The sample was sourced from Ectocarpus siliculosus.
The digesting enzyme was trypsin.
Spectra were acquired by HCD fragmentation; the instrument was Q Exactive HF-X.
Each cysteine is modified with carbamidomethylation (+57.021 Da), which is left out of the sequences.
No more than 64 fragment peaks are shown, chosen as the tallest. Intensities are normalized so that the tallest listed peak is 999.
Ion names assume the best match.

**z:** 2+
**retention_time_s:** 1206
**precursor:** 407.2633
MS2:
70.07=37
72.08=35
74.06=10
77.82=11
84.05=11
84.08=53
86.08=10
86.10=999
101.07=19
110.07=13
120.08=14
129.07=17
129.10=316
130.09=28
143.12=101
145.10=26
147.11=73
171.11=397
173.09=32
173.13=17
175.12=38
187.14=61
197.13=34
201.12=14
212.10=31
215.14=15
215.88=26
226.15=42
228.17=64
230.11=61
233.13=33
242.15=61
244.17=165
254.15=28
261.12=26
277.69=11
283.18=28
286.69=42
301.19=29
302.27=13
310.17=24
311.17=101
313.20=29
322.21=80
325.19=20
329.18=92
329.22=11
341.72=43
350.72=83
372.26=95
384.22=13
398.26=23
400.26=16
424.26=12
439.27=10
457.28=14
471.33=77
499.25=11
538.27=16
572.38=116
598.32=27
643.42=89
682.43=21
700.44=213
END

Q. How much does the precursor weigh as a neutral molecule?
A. That works out to 812.512 Da: (m/z − 1.00728) × 2.

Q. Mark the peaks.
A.
147.11 y1 +K
244.17 y2 +P
372.26 y3 +K
471.33 y4 +V
572.38 y5 +T
286.69 y5(2+)
643.42 y6 +A
322.21 y6(2+)
700.44 y7 +G
350.72 y7(2+)
171.11 b2 +LG
242.15 b3 +A
129.10 y1-H2O
130.09 y1-NH3
226.15 y2-H2O
277.69 y5-H2O(2+)
313.20 y6-H2O(2+)
682.43 y7-H2O
341.72 y7-H2O(2+)
325.19 b4-H2O
424.26 b5-H2O
143.12 a2
398.26 precursor-H2O(2+)
101.07 int. GA-CO
129.07 int. GA
145.10 int. AT-CO
173.09 int. AT
173.13 int. TV-CO
201.12 int. TV
212.10 int. GAT-H2O
228.17 int. VK
230.11 int. GAT
329.18 int. GATV
329.22 int. TVK
400.26 int. ATVK
70.07 Imm-P
72.08 Imm-V
74.06 Imm-T
84.08 Imm-K-NH3
86.10 Imm-L/I

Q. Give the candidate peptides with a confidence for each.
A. LGATVKPK
Confidence: 0.99

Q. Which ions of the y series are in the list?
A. y1, y2, y3, y4, y5, y6 and y7.